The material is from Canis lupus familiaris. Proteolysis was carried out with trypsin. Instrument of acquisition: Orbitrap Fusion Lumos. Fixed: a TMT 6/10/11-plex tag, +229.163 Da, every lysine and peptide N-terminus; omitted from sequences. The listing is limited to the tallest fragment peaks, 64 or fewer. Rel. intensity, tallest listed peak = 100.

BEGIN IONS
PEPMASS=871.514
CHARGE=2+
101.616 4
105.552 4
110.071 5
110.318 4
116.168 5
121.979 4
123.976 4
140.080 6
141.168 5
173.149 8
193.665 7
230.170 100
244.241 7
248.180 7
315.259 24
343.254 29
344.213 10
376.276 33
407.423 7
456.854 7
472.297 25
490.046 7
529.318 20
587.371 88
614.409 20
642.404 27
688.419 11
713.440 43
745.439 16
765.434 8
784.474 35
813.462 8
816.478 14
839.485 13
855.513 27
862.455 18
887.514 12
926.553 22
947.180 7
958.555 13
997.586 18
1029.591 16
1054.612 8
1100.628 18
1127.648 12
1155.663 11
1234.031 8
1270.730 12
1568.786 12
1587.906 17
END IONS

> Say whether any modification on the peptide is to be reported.
No modification to report.

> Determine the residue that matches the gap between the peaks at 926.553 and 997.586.
It works out to 71.033, which fits alanine (A) (residue mass 71.037).

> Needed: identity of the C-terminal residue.
Lysine, K.

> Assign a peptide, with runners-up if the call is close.
LEGLAAAAAGTPNK, near certain

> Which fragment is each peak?
y1 +K 376.276, y3 +PN 587.371, y4 +T 688.419, y5 +G 745.439, y6 +A 816.478, y7 +A 887.514, y8 +A 958.555, y9 +A 1029.591, y10 +A 1100.628, y12 +GL 1270.730, b1 +L 343.254, b2 +E 472.297, b3 +G 529.318, b4 +L 642.404, b5 +A 713.440, b6 +A 784.474, b7 +A 855.513, b8 +A 926.553, b9 +A 997.586, b10 +G 1054.612, b11 +T 1155.663, a1 315.259, a4 614.409, tag ion 230.170

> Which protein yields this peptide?
Oxysterol-binding protein (A0A8C0NVF0), residues 101 to 114 (other genes whose proteins hold it: 2).

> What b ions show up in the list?
b1, b2, b3, b4, b5, b6, b7, b8, b9, b10 and b11.

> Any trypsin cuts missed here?
No missed sites.